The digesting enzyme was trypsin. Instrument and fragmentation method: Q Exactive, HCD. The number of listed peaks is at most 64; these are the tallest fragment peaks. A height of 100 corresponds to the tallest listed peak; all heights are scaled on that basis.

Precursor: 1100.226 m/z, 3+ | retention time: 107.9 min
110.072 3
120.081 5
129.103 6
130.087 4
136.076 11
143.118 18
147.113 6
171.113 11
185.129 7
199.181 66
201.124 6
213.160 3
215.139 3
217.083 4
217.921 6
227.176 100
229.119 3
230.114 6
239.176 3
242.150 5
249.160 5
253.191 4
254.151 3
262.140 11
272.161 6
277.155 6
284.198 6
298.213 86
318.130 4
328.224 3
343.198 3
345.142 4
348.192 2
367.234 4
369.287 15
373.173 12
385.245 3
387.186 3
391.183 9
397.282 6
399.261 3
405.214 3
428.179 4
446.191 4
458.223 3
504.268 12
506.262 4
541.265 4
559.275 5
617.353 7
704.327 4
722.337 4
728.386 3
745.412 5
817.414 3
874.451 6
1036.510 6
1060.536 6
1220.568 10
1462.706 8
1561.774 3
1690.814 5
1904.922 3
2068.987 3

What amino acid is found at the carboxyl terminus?
Lysine, K.

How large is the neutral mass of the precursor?
In daltons, 3297.656, from (m/z − 1.00728) × 3.

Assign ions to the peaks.
y1 = 147.11; y2 = 262.14; y3 = 391.18; y4 = 504.27; y5 = 617.35; y6 = 745.41; y7 = 874.45; y8 = 1060.54; y9 = 1220.57; y10 = 1462.71; y11 = 1561.77; y12 = 1690.81; y14 = 1904.92; b2 = 227.18; b3 = 298.21; b4 = 397.28; y1-18 = 129.10; y1-17 = 130.09; y3-18 = 373.17; y6-17 = 728.39; a2 = 199.18; a4 = 369.29; internal AV-28 = 143.12; internal AV = 171.11; internal LA = 185.13; internal VT = 201.12; internal TD = 217.08; internal VE = 229.12; internal TGA = 230.11; internal QL = 242.15; internal LY-28 = 249.16; internal AVT-18 = 254.15; internal AVT = 272.16; internal LY = 277.16; internal LAV = 284.20; internal TDT = 318.13; internal TGAL = 343.20; internal DTGA = 345.14; internal ALY = 348.19; internal LAVT = 385.25; internal AVTD = 387.19; internal GALY = 405.21; Imm-Y = 136.08

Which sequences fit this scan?
* LLAVTDTGALYLYDVEVK[+114.0429]C[+57.0215]WEQLLEDK (near certain, 99%)

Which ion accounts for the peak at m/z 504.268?
The peak at m/z 504.268 is the ion y4, which here means the last 4 residues (LEDK), charge 1+.

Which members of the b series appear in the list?
b2, b3 and b4.

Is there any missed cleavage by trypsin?
Missed sites: 0.

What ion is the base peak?
Ion b2 is the peak at m/z 227.176: the first 2 residues (LL), charge 1+.